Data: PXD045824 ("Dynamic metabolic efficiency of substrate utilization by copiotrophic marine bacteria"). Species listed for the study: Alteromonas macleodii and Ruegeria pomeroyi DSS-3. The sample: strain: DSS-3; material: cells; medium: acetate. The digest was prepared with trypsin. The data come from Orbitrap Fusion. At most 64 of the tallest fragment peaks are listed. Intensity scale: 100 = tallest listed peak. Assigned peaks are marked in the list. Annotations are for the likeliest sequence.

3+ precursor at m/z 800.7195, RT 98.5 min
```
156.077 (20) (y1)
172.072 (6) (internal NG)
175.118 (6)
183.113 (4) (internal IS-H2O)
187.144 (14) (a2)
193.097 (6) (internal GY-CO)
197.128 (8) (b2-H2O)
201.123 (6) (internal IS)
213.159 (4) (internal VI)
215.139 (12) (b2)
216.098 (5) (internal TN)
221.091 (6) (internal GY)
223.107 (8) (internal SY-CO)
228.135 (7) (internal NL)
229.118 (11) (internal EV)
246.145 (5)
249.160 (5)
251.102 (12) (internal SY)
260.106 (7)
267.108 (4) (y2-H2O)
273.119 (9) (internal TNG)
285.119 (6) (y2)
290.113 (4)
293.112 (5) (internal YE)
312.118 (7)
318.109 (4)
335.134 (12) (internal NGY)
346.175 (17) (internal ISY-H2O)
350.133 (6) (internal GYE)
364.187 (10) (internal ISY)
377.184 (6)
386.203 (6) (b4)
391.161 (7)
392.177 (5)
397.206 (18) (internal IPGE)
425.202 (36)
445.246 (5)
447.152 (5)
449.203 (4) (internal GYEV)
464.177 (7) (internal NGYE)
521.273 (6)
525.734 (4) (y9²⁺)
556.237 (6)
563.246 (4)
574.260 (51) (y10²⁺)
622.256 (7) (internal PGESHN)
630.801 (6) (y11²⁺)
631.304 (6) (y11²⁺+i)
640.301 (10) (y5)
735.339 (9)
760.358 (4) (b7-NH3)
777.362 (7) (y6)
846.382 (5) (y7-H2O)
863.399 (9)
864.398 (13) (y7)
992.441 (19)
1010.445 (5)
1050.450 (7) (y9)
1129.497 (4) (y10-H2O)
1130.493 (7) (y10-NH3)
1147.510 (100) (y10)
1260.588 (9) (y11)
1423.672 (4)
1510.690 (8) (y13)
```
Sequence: LTNGYEVISYIPGESHNLQEH (0.99)
Modified residues: none
Elemental formula: C106H158N28O36
Calculated monoisotopic mass: 2399.1394 Da
Precursor error: -1.1 ppm
Bond coverage: 11 of 20
Protein: Small ribosomal subunit protein uS12 (rpsL, Q5LMR2)
Location: 57-77
Protein's organism: Ruegeria pomeroyi
Precursor neutral mass: 2399.137 Da